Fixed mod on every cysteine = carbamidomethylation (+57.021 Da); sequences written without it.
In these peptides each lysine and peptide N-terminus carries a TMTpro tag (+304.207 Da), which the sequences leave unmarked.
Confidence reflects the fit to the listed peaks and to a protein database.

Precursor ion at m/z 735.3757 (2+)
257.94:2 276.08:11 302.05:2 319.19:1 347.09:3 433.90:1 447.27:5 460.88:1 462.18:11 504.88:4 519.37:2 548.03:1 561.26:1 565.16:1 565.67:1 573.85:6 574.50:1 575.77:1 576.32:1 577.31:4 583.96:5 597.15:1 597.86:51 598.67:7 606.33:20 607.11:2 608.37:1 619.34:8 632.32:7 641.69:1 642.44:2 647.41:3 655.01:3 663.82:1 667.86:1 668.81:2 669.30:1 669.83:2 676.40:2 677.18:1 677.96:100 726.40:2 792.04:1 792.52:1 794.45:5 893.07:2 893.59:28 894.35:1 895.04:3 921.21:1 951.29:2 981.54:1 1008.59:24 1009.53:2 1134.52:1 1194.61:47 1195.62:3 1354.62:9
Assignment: TIQFVDWCP
Conf.: 99%
Modified residues: only the fixed ones
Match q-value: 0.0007
Cleavage: one end was not made by the enzyme
Peak labels:
257.94 2 none
276.08 11 y2
302.05 2 none
319.19 1 none
347.09 3 none
433.90 1 none
447.27 5 none
460.88 1 none
462.18 11 y3
504.88 4 none
519.37 2 b2
548.03 1 none
561.26 1 none
565.16 1 none
565.67 1 none
573.85 6 none
574.50 1 none
575.77 1 none
576.32 1 none
577.31 4 y4
583.96 5 none
597.15 1 none
597.86 51 none
598.67 7 none
606.33 20 none
607.11 2 none
608.37 1 none
619.34 8 a3
632.32 7 none
641.69 1 none
642.44 2 none
647.41 3 b3
655.01 3 none
663.82 1 none
667.86 1 none
668.81 2 none
669.30 1 none
669.83 2 none
676.40 2 none
677.18 1 none
677.96 100 none
726.40 2 none
792.04 1 none
792.52 1 none
794.45 5 b4
893.07 2 none
893.59 28 b5
894.35 1 none
895.04 3 none
921.21 1 none
951.29 2 none
981.54 1 none
1008.59 24 b6
1009.53 2 b6 M+1
1134.52 1 none
1194.61 47 b7
1195.62 3 b7 M+1
1354.62 9 b8

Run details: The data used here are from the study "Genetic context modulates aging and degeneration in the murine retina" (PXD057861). Taxon: Mus musculus. Half retinas extracted in methanol:acetonitrile:water, protein pellets resolubilized, reduced, alkylated, trypsin digested, C18 cleaned, TMTpro 16-plex labelled with pooled carrier; nanoLC 180 min on Orbitrap Eclipse with FAIMS, SPS MS3 real-time search, positive mode. Cleaved with trypsin. Setup: Orbitrap Eclipse, CID. Fragments were measured at unit resolution, so match them within 0.5 m/z.